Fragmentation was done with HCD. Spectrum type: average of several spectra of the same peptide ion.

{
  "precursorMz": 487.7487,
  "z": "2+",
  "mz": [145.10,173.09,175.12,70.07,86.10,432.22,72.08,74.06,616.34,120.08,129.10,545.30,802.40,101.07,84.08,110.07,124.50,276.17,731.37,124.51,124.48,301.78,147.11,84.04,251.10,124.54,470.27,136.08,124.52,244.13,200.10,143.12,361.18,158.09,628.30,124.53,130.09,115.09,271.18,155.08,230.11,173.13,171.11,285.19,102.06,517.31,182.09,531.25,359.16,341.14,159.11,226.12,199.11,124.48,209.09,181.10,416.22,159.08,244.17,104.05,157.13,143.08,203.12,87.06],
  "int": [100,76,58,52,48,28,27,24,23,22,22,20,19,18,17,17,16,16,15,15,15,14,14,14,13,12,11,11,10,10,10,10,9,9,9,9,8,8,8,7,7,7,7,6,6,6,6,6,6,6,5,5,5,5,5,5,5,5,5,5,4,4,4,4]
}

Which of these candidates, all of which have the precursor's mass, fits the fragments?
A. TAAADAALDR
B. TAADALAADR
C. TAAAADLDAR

The peptide is TAADALAADR (B).

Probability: 0.99
Ions assigned:
mz,ion
145.10,a2
173.09,b2
175.12,y1
86.10,Imm-L/I
432.22,y4
74.06,a1
616.34,y6
545.30,y5
802.40,y8
731.37,y7
244.13,b3
361.18,y3
158.09,y1-17
115.09,internal AA-28
155.08,b2-18
359.16,b4
341.14,b4-18
226.12,b3-18
143.08,internal AA